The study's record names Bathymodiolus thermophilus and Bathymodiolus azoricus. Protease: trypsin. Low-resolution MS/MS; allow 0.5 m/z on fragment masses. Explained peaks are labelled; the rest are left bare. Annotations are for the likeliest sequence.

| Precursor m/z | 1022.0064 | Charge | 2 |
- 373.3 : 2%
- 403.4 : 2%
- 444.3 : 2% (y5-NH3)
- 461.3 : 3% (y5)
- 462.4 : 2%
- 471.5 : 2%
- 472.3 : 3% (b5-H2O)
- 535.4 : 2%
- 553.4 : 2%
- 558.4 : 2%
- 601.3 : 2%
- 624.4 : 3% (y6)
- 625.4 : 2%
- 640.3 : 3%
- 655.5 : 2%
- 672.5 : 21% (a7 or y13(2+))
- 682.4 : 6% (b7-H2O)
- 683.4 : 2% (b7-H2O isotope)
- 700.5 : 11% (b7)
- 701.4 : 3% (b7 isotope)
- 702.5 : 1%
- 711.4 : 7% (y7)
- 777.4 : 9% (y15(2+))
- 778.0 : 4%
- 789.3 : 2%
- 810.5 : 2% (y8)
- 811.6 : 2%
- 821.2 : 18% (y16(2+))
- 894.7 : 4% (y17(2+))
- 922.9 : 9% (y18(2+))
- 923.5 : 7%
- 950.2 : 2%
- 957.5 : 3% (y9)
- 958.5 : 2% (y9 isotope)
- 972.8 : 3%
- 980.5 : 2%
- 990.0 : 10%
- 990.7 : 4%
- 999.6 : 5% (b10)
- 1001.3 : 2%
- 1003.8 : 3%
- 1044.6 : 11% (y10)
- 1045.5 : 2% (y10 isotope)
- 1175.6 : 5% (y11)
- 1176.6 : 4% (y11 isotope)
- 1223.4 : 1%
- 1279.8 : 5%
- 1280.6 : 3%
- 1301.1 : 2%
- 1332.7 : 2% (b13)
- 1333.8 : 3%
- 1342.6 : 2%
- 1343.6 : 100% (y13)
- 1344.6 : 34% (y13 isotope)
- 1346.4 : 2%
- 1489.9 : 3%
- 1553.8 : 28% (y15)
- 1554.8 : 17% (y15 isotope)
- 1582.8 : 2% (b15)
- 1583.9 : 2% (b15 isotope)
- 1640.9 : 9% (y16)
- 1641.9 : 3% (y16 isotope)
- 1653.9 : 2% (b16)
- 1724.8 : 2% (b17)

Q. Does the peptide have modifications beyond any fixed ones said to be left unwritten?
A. Yes, it has oxidation on M12.

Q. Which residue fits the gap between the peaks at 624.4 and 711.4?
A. Taking the difference yields 87.0, in agreement with serine (S), residue mass 87.0.

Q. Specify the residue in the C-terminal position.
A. It is arginine (R).

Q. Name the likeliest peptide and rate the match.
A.
1. VVGFSPIPAMSM[Oxidation]VSYAAGSR	99%

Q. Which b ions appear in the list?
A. b7, b10, b13, b15, b16 and b17.

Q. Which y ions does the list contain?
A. y5, y6, y7, y8, y9, y10, y11, y13, y15, y16, y17 and y18.